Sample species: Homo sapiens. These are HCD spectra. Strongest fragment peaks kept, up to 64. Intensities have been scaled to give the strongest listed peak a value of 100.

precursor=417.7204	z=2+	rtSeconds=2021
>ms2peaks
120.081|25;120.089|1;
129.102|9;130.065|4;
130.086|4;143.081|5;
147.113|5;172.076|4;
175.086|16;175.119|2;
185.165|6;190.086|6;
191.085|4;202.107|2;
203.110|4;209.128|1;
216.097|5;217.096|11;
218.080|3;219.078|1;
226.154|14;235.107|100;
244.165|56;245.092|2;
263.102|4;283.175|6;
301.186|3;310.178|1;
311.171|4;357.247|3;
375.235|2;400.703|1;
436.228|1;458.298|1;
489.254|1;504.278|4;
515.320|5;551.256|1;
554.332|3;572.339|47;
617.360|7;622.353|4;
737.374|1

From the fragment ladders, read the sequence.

Precursor: m/z 417.7204; charge: 2+; neutral mass: 833.426 Da.

y ladder (C-terminus first), start = water + proton (19.018):
y1 147.113: +128.095 = K
y2 244.165: +97.052 = P
y3 357.247: +113.082 = L/I
y4 458.298: +101.051 = T
y5 515.320: +57.022 = G
y6 572.339: +57.019 = G
The whole peptide (MH+) lies 262.09 above the last y ion, matching a gap that may be D + F, or M + M (this step gives no order)

Partial sequence: [262.09]GGTLPK. I and L are not distinguished.

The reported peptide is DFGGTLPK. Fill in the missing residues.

262.09 Da is DF, whose residues add up to 262.095.
Total: 833.428 Da calculated, 833.426 Da from the precursor.

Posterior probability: 99%
Labelled peaks:
235.107,a2
244.165,y2
572.339,y6
120.081,Imm-F
226.154,y2-H2O
129.102,y1-H2O
216.097,internal-GGT
515.320,y5
147.113,y1
263.102,b2
130.086,y1-NH3
357.247,y3
554.332,y6-H2O
245.092,b2-H2O
458.298,y4